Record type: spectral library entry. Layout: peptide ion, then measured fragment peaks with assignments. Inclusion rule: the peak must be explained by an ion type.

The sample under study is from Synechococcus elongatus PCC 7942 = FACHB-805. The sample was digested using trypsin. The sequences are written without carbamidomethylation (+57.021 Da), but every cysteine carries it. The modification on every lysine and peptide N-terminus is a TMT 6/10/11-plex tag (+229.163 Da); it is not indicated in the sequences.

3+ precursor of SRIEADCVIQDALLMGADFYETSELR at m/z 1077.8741
120.081=9 = imm. F;
136.076=10 = imm. Y;
158.093=4 = y1-NH3+;
175.119=27 = y1+;
230.170=31 = cleaved tag;
242.150=4 = int IQ;
244.093=8 = int QD;
271.176=4 = y2-NH3+;
288.203=15 = y2+;
300.155=3 = int DAL;
315.130=7 = int QDA;
357.177=6 = int IQD;
375.134=3 = int DCV;
428.214=4 = int IQDA;
451.251=30 = b6++;
504.277=3 = y4+;
531.266=23 = b7++;
571.795=3 = b8-H2O++;
572.296=3 = b8-H2O++ isotope;
580.801=24 = b8++;
605.326=11 = y5+;
637.344=18 = b9++;
701.372=16 = b10++;
715.430=3 = b4+;
734.368=6 = y6+;
750.373=6 = b11-NH3++;
758.885=100 = b11++;
785.891=4 = b12-NH3++;
794.404=53 = b12++;
850.946=17 = b13++;
897.432=7 = y7+;
901.494=14 = b6+;
907.490=4 = b14++;
1044.500=33 = y8+;
1061.524=6 = b7+;
1132.599=12 = a8+;
1143.573=5 = b8-NH3+;
1159.527=12 = y9+;
1160.604=11 = b8+;
1230.564=8 = y10+;
1245.690=10 = a9+;
1273.683=11 = b9+;
1287.586=41 = y11+;
1418.627=35 = y12+;
1516.763=11 = b11+;
1531.711=21 = y13+;
1587.806=5 = b12+;
1644.792=7 = y14+;
1672.896=4 = a13+;
1700.885=3 = b13+;
1715.824=6 = y15+;
1830.861=4 = y16+
Probability: 0.99

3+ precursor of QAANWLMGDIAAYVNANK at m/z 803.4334
136.076=60 = imm. Y;
157.134=6 = int IA-CO;
158.093=8 = int AN-CO;
159.092=39 = imm. W;
185.129=8 = int IA;
186.087=6 = int AN;
201.124=13 = int DI-CO;
207.113=6 = int AY-CO;
229.119=8 = int DI;
230.171=100 = cleaved tag;
235.107=4 = int AY;
286.140=6 = int GDI;
304.096=19 = int MGD;
330.234=5 = a1+;
358.229=21 = b1+;
376.276=43 = y1+;
417.181=8 = int LMGD;
429.267=10 = b2+;
473.293=5 = y2-NH3+;
490.319=32 = y2+;
500.304=14 = b3+;
561.356=26 = y3+;
614.346=55 = b4+;
658.372=9 = y4-NH3+;
675.399=47 = y4+;
772.432=14 = a5+;
774.468=25 = y5+;
800.426=67 = b5+;
896.485=5 = b6-NH3+;
913.510=47 = b6+;
937.532=16 = y6+;
1008.569=12 = y7+;
1044.549=10 = b7+;
1079.608=9 = y8+;
1216.599=49 = b9+
Probability: 0.99